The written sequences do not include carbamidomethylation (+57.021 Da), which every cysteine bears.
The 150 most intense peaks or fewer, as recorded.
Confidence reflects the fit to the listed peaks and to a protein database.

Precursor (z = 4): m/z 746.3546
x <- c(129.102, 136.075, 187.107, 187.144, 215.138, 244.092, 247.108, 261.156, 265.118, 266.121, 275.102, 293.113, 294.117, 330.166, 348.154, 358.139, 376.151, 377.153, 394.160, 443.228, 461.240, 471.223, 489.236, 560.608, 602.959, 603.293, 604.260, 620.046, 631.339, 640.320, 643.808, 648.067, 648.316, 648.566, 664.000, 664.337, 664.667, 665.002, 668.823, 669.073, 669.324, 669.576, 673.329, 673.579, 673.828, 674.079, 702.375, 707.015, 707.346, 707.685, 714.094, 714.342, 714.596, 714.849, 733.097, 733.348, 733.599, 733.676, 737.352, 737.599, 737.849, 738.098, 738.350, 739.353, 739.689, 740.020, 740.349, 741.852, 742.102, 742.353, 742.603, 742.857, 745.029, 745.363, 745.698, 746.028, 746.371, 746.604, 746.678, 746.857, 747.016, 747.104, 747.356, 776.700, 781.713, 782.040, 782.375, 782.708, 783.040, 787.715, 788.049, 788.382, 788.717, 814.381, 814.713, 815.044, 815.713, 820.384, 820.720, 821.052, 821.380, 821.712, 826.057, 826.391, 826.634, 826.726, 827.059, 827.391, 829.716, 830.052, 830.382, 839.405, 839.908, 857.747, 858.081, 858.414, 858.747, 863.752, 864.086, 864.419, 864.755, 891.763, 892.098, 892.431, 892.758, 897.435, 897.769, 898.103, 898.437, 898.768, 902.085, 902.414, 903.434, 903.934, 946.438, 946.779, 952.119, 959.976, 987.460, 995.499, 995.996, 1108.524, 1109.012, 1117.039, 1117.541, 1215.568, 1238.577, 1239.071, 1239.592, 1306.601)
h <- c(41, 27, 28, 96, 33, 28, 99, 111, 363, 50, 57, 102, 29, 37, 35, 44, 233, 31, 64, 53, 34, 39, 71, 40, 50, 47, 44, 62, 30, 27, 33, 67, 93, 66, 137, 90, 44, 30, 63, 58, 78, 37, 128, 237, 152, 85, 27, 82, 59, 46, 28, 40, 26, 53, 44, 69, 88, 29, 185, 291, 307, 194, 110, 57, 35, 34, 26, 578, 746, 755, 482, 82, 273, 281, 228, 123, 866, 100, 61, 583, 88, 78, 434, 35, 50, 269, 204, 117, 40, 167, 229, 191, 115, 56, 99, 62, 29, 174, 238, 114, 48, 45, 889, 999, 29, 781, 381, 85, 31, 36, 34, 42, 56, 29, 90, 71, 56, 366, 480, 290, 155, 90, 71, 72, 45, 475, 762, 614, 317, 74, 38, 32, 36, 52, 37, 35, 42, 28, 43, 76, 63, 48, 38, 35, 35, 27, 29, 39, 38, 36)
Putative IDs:
1. EYTLDQNEALQHREQNSSHAQLENK: 0.99
Mods: none; Theoretical neutral mass: 2981.3864 Da; Error: +1.0 ppm; Backbone bonds with an ion: 14 of 24
Explained peaks:
- 129.10: y1-H2O
- 136.08: Imm-Y
- 187.14: int TL-CO
- 215.14: int TL
- 244.09: int DQ
- 261.16: y2
- 265.12: a2
- 266.12: a2 M+1
- 275.10: b2-H2O
- 293.11: b2
- 294.12: b2 M+1
- 330.17: int TLD
- 376.15: b3-H2O
- 377.15: b3-H2O M+1
- 394.16: b3
- 471.22: int LDQN
- 489.24: b4-H2O
- 604.26: b5-H2O
- 631.34: y5
- 640.32: y16^3+
- 648.07: y22^4+
- 648.32: y22^4+ M+1
- 648.57: y22^4+ M+2
- 664.00: y17^3+
- 664.34: y17^3+ M+1
- 664.67: y17^3+ M+2
- 665.00: y17^3+ M+3
- 673.33: y23^4+
- 673.58: y23^4+ M+1
- 673.83: y23^4+ M+2
- 674.08: y23^4+ M+3
- 702.38: y6
- 707.02: y18^3+
- 707.35: y18^3+ M+1
- 707.69: y18^3+ M+2
- 714.09: y24^4+
- 714.34: y24^4+ M+1
- 714.60: y24^4+ M+2
- 714.85: y24^4+ M+3
- 741.85: precursor-H2O^4+
- 742.10: precursor-NH3^4+
- 742.35: precursor-NH3^4+ M+1
- 742.60: precursor-NH3^4+ M+2
- 742.86: precursor-NH3^4+ M+3
- 787.72: y20^3+
- 788.05: y20^3+ M+1
- 788.38: y20^3+ M+2
- 788.72: y20^3+ M+3
- 826.06: y21^3+
- 826.39: y21^3+ M+1
- 826.73: y21^3+ M+2
- 827.06: y21^3+ M+3
- 839.41: y14^2+
- 839.91: y14^2+ M+1
- 863.75: y22^3+
- 864.09: y22^3+ M+1
- 864.42: y22^3+ M+2
- 864.76: y22^3+ M+3
- 897.44: y23^3+
- 897.77: y23^3+ M+1
- 898.10: y23^3+ M+2
- 898.44: y23^3+ M+3
- 903.43: y15^2+
- 903.93: y15^2+ M+1
- 959.98: y16^2+
- 995.50: y17^2+
- 996.00: y17^2+ M+1
- 1108.52: y19-NH3^2+
- 1117.04: y19^2+
- 1117.54: y19^2+ M+1
- 1238.58: y21^2+
- 1239.07: y21^2+ M+1

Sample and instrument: Recorded for this sample: run type: standard. How were the ions fragmented? By HCD. Material: synthetic peptides.